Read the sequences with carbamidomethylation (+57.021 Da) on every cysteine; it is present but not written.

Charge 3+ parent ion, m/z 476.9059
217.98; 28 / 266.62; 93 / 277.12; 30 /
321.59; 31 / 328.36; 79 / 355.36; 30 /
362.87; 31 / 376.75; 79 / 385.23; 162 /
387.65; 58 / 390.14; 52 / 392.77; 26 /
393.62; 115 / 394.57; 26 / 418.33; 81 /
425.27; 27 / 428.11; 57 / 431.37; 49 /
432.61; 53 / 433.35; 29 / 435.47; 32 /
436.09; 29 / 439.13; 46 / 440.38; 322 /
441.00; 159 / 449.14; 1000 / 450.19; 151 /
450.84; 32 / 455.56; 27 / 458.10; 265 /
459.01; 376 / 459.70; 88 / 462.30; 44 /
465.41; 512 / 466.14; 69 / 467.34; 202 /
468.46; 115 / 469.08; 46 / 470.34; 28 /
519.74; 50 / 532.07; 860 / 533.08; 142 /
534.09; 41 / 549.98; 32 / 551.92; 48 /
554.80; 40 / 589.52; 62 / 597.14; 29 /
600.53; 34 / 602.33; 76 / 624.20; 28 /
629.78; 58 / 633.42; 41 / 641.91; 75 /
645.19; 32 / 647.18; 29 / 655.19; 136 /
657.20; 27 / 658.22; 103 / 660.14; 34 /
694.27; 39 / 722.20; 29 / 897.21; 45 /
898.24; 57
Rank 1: LHIYQNQPCQK
Posterior probability: 99%
Modified residues: only the fixed ones
Chemical formula: C62H97N19O18S
Mass error: -1.5 ppm
Share of listed intensity explained: 41%
Observed mass: 1427.696 Da
Stretches of unproven order: H2-Q5, P8-K11
What each peak is: 532.07 (y4); 266.62 (y4++); 658.22 (y10++); 655.19 (b5); 385.23 (b6++); 449.14 (b7++); 440.38 (b7-H2O++); 533.08 (y4 iso1)

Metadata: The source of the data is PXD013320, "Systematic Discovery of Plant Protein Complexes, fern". Sampled organism(s): Ceratopteris richardii. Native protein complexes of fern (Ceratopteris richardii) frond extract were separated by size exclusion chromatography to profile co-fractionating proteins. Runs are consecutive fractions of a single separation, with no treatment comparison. The proteins were cleaved with trypsin. The data come from Orbitrap Fusion. The fragment scans are low resolution (about ±0.5 m/z).